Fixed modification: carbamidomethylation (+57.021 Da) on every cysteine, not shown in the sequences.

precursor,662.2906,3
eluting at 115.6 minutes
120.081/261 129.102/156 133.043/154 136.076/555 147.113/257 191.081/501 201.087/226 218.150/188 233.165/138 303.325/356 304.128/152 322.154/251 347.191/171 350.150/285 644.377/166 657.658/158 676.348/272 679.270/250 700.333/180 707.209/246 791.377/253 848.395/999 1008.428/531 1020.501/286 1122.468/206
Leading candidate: YWAEELANCGDSELEAK 0.99
Modified residues: only the fixed ones; Precursor mass error: -1.0 ppm; Backbone bonds with an ion: 10 of 16; Precursor neutral mass: 1983.850 Da; Residues the ladder does not order: Y1-W2, A3-E5, L6-A7, S12-L14
Matched peaks:
848.395: y8
136.076: immonium Y
1008.428: y9
350.150: b2
676.348: y6
147.113: y1
791.377: y7
322.154: a2
679.270: b5
201.087: int(AE)
1122.468: y10
218.150: y2
347.191: y3
129.102: y1-H2O
133.043: immonium C(cam)

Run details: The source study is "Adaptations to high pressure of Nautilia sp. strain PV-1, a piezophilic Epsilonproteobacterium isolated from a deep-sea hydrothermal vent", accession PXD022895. Derived from Nautilia sp. PV-1. Sample conditions: strain: PV-1; material: cells; genome: NZ_CP026530. Protein cleavage by trypsin. The measurements were made on Q Exactive HF.